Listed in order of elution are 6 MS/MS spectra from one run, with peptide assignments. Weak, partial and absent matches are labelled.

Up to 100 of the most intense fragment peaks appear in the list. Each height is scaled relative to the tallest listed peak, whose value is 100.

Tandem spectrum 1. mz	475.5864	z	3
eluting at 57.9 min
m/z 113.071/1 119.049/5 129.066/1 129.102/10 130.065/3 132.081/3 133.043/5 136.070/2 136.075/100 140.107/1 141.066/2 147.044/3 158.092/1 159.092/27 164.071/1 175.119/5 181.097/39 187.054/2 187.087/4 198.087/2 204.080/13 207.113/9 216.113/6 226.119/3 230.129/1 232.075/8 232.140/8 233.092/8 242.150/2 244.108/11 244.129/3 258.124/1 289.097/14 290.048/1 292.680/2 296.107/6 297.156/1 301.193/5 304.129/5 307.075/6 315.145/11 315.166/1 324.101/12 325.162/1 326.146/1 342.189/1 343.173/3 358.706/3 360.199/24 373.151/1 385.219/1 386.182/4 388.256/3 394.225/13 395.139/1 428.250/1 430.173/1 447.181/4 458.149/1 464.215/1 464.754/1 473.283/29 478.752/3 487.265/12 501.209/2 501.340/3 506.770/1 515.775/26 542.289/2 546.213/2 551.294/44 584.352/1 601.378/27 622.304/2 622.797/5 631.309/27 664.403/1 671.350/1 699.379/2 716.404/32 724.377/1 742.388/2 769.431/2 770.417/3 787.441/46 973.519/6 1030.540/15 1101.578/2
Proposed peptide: no confident match
Precursor neutral mass: 1423.737 Da

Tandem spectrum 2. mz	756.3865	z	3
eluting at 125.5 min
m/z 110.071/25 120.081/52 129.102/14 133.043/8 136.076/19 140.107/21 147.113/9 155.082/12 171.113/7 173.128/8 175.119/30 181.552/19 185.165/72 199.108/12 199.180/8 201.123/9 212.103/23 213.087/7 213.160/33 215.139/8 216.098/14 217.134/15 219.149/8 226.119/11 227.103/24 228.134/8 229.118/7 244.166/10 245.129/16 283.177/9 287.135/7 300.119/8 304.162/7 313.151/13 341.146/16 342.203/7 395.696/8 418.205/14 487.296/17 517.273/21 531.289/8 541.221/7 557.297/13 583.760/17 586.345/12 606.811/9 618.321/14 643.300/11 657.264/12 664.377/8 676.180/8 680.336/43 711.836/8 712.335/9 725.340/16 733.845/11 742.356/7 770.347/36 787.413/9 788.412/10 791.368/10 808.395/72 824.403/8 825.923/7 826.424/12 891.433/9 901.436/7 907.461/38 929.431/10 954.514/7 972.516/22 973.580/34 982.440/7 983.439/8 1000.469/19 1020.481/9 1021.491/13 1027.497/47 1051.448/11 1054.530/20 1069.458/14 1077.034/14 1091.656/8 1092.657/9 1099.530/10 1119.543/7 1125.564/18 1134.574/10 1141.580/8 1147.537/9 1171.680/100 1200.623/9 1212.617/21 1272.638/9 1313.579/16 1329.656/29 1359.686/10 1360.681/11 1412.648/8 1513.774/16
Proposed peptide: IVGC(cam)SVHK(prop)GFAFVQYVNER selected as M+1
Certainty: 90%
Bonds covered: 15 of 18
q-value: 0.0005
Taxon: Homo sapiens
Precursor neutral mass: 2266.138 Da (M+1 peak)
Fragment annotation:
* 175.12 = y1 +R
* 304.16 = y2 +E
* 418.21 = y3 +N
* 517.27 = y4 +V
* 680.34 = y5 +Y
* 808.40 = y6 +Q
* 907.46 = y7 +V
* 1054.53 = y8 +F
* 1125.56 = y9 +A
* 1272.64 = y10 +F
* 1329.66 = y11 +G
* 1513.77 = y12 +K(prop)
* 825.92 = y13(2+) +H
* 1027.50 = y17(2+)
* 1077.03 = y18(2+) +V
* 213.16 = b2 +IV
* 1141.58 = b10
* 1212.62 = b11 +A
* 606.81 = b11(2+)
* 1359.69 = b12 +F
* 287.14 = y2-17
* 791.37 = y6-17
* 395.70 = y6-18(2+)
* 185.17 = a2
* 228.13 = int. VQ
* 110.07 = immonium H
* 120.08 = immonium F
* 133.04 = immonium C(cam)
* 136.08 = immonium Y
* 826.42 = y13(2+) 13C
* 1360.68 = b12 13C

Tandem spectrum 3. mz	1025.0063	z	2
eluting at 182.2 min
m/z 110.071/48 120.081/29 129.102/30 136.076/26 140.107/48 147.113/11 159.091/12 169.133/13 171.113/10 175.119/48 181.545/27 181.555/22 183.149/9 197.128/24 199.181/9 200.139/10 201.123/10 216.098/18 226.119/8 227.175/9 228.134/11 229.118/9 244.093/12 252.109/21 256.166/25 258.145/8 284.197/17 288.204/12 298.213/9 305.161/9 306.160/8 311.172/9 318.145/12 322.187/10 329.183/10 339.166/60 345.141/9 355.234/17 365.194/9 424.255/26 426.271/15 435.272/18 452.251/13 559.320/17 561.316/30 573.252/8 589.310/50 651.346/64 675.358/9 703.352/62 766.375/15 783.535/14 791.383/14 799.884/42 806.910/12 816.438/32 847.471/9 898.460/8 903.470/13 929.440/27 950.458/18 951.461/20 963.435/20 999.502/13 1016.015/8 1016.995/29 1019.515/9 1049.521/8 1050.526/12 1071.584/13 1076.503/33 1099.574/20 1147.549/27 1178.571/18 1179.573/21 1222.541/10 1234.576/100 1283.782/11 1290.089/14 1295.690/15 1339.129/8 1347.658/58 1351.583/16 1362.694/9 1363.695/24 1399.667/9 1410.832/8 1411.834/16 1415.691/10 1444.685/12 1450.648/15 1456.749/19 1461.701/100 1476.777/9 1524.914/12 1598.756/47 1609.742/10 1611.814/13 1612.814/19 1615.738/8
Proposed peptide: VTQDELK(cam)EVFEDAAEIR
Certainty: 40%
Precursor neutral mass: 2047.998 Da
Fragment annotation:
* 175.12 = y1 +R
* 288.20 = y2 +I
* 559.32 = y5 +AAE
* 950.46 = y8 +FED
* 1049.52 = y9 +V
* 1178.57 = y10 +E
* 1363.70 = y11 +K(cam)
* 1476.78 = y12 +L
* 201.12 = b2 +VT
* 329.18 = b3 +Q
* 573.25 = b5 +DE
* 1099.57 = b9
* 311.17 = b3-18
* 1615.74 = b14-17
* 929.44 = b16-17(2+)
* 1016.02 = p-18(2+)
* 120.08 = immonium F
* 951.46 = y8 13C
* 1179.57 = y10 13C

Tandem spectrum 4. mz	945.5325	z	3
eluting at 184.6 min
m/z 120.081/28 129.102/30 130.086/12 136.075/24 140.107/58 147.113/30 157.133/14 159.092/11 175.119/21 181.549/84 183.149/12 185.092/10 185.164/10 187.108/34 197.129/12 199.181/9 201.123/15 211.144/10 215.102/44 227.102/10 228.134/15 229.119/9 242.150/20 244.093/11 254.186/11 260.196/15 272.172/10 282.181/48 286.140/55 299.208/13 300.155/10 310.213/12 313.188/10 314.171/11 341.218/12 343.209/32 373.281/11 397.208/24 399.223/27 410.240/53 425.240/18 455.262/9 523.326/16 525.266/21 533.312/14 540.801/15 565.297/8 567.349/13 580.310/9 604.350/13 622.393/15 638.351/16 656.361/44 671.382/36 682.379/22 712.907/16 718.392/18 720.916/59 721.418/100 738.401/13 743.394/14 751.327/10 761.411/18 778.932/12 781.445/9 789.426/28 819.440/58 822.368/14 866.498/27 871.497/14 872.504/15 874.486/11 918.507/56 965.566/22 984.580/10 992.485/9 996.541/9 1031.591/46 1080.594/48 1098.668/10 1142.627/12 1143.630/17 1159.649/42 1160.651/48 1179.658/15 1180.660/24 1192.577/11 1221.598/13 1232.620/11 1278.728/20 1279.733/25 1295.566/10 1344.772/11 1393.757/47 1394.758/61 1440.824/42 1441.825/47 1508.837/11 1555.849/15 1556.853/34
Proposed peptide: DVAIKEPLVDVVDPK(prop)QLVTNAC(cam)LIK selected as M+1
Certainty: 90%
Bonds covered: 20 of 24
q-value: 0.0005
Taxon: Homo sapiens
Precursor neutral mass: 2833.576 Da (M+1 peak)
Fragment annotation:
* 147.11 = y1 +K
* 260.20 = y2 +I
* 373.28 = y3 +L
* 533.31 = y4 +C(cam)
* 604.35 = y5 +A
* 718.39 = y6 +N
* 819.44 = y7 +T
* 918.51 = y8 +V
* 1031.59 = y9 +L
* 1159.65 = y10 +Q
* 1440.82 = y12 +PK(prop)
* 720.92 = y12(2+)
* 1555.85 = y13 +D
* 215.10 = b2 +DV
* 286.14 = b3 +A
* 399.22 = b4 +I
* 656.36 = b6 +KE
* 866.50 = b8 +PL
* 965.57 = b9 +V
* 1080.59 = b10 +D
* 540.80 = b10(2+)
* 1179.66 = b11 +V
* 1278.73 = b12 +V
* 1393.76 = b13 +D
* 129.10 = y1-18
* 130.09 = y1-17
* 1142.63 = y10-17
* 638.35 = b6-18
* 425.24 = b8-17(2+)
* 187.11 = a2
* 310.21 = int. PLV
* 314.17 = int. VDV
* 341.22 = int. QLV
* 397.21 = int. DPK(prop)
* 410.24 = int. PK(prop)Q
* 523.33 = int. PK(prop)QL
* 525.27 = int. DPK(prop)Q
* 622.39 = int. PK(prop)QLV
* 721.42 = y12(2+) 13C
* 1143.63 = y10-17 13C
* 1160.65 = y10 13C
* 1180.66 = b11 13C
* 1279.73 = b12 13C
* 1394.76 = b13 13C
* 1441.83 = y12 13C
* 1556.85 = y13 13C

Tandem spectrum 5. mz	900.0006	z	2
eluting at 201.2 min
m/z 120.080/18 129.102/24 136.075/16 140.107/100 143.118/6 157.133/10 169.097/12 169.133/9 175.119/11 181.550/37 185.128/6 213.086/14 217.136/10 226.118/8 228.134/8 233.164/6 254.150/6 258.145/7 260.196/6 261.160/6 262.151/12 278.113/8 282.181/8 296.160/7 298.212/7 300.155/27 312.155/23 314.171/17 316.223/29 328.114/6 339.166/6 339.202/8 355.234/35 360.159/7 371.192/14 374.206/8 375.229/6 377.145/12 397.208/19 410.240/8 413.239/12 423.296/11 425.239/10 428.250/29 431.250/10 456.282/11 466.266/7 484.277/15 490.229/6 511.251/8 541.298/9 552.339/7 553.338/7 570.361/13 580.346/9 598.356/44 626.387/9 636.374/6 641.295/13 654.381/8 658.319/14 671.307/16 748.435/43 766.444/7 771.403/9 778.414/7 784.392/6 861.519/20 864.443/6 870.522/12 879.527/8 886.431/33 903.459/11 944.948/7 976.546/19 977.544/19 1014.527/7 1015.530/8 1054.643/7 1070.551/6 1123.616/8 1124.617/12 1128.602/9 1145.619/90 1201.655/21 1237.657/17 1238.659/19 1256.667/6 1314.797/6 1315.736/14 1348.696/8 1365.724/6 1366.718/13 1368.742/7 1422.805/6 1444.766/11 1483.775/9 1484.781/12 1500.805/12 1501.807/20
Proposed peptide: GLKEGIPALDNFLDK(prop)L
Certainty: 40%
Precursor neutral mass: 1797.987 Da
Fragment annotation:
* 316.22 = y2 +K(prop)L
* 431.25 = y3 +D
* 1201.66 = y10
* 1500.81 = y13 +EGI
* 428.25 = b4
* 598.36 = b6 +GI
* 766.44 = b8 +PA
* 879.53 = b9 +L
* 1368.74 = b13
* 1483.78 = b14 +D
* 298.21 = y2-18
* 413.24 = y3-18
* 282.18 = b3-17
* 410.24 = b4-18
* 580.35 = b6-18
* 748.44 = b8-18
* 861.52 = b9-18
* 976.55 = b10-18
* 1237.66 = b12-18
* 143.12 = a2
* 570.36 = a6
* 300.16 = int. EGI
* 339.20 = int. GIPA
* 377.15 = int. DNF
* 397.21 = int. EGIP
* 490.23 = int. LDNF
* 511.25 = int. PALDN
* 658.32 = int. PALDNF
* 120.08 = immonium F
* 977.54 = b10-18 13C
* 1238.66 = b12-18 13C
* 1484.78 = b14 13C
* 1501.81 = y13 13C

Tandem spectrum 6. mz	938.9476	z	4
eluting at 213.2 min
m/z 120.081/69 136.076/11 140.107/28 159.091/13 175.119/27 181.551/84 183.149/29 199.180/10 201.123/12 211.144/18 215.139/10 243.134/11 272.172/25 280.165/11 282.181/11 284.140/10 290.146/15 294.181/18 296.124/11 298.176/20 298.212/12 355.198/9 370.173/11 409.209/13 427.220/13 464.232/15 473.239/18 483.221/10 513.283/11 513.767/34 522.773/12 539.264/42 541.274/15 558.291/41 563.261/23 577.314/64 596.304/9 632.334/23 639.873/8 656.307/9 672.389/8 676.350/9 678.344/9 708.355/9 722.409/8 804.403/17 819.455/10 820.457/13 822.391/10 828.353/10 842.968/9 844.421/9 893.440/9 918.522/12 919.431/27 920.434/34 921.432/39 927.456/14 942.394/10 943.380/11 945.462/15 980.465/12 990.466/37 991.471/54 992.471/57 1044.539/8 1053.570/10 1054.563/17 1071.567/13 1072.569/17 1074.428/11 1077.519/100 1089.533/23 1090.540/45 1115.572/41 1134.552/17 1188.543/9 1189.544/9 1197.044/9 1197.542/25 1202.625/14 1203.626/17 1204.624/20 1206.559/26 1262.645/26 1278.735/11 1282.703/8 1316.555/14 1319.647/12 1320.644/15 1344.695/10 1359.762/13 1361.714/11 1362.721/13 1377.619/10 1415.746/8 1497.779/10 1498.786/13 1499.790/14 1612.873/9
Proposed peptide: K(prop)IGYNPDTVAFVPISGWN(deam)GDNMLEPSANMPWFK
Certainty: 30%
Could also be: K(prop)IGYNPDTVAFVPISGWNGDN(deam)MLEPSANMPWFK, probability 5%
Precursor neutral mass: 3751.761 Da
Fragment annotation for the leading candidate:
* 294.18 = y2 +FK
* 577.31 = y4 +PW
* 708.36 = y5 +M
* 822.39 = y6 +N
* 893.44 = y7 +A
* 980.47 = y8 +S
* 1077.52 = y9 +P
* 539.26 = y9(2+)
* 1206.56 = y10 +E
* 1319.65 = y11 +L
* 298.21 = b2 +K(prop)I
* 632.33 = b5 +GYN
* 844.42 = b7 +PD
* 945.46 = b8 +T
* 473.24 = b8(2+)
* 1044.54 = b9 +V
* 522.77 = b9(2+)
* 1115.57 = b10 +A
* 558.29 = b10(2+)
* 1262.65 = b11 +F
* 1361.71 = b12 +V
* 1188.54 = y10-18
* 1189.54 = y10-17
* 927.46 = b8-18
* 464.23 = b8-18(2+)
* 513.77 = b9-18(2+)
* 1344.70 = b12-17
* 280.17 = int. PIS-18
* 298.18 = int. PIS
* 355.20 = int. PISG
* 370.17 = int. PSAN
* 427.22 = int. LEPS
* 541.27 = int. PISGW
* 656.31 = int. PISGWN(deam)
* 120.08 = immonium F
* 136.08 = immonium Y
* 159.09 = immonium W
* 1320.64 = y11 13C
* 1362.72 = b12 13C

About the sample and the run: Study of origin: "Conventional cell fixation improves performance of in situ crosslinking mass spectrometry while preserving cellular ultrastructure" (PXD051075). Species listed for the study: Escherichia coli and Homo sapiens. The sample: strain: A549; material: cells; treatment: no fixation; dose: 1 mM labeling reagent; time: 30 min labeling; medium: Ham's F-12K with 10% FBS. enzyme=trypsin. Precursors were fragmented using HCD; instrument: Orbitrap Eclipse.